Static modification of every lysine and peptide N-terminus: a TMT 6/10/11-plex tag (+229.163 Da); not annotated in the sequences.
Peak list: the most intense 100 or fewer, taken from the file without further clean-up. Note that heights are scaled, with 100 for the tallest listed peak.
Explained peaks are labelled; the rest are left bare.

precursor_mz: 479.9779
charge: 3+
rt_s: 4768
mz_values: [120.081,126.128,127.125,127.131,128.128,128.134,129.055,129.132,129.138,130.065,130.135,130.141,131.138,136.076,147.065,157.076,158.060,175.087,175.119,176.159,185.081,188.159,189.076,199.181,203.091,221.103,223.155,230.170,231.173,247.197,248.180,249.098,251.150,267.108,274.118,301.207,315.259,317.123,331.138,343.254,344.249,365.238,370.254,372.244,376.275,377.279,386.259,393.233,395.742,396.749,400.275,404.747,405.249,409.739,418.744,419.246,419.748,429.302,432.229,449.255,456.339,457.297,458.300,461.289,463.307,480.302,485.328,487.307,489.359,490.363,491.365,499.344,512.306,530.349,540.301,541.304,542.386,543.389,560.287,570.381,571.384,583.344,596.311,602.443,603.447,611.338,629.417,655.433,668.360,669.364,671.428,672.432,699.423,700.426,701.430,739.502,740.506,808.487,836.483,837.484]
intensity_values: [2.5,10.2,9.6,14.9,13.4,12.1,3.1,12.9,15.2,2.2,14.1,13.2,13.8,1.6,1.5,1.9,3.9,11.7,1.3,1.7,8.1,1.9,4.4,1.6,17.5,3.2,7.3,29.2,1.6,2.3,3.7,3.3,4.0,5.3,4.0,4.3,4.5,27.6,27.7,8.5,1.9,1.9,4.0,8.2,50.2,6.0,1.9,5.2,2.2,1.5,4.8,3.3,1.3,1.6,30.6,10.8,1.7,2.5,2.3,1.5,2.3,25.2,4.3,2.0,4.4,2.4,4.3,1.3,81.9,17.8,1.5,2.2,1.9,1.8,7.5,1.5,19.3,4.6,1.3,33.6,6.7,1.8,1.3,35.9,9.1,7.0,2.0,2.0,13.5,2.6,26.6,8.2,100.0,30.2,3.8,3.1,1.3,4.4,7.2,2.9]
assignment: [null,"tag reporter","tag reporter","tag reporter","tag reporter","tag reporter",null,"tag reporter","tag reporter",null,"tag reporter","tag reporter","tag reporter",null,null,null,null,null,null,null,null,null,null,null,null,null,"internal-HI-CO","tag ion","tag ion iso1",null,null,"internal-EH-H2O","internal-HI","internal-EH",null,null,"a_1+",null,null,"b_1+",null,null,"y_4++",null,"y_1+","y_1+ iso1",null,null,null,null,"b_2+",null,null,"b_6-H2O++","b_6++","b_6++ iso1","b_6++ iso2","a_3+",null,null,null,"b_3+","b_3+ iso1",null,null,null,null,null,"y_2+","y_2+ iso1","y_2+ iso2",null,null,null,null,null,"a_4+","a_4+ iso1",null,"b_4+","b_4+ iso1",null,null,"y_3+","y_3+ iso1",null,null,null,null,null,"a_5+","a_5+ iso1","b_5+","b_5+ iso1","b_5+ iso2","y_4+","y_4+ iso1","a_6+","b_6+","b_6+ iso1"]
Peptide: LGGLEHIIK
Est. probability: 0.99
Modifications: only the fixed ones; Chemical formula: C61[13C]8H118N14[15N]2O16; Calculated mass: 1436.9121 Da; Bonds covered: 8 of 8; Species: Drosophila melanogaster; Measured neutral mass: 1436.912 Da

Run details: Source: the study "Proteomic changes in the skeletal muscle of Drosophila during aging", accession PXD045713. Species: Drosophila melanogaster. Sample details: run type: fraction series; strain: w1118; material: thorax (skeletal muscle), male; mixed conditions: age 1 week and 8 weeks; fraction: 9. Proteins were digested with trypsin. The peptide ions were fragmented by HCD; the mass spectrometer was Orbitrap Fusion.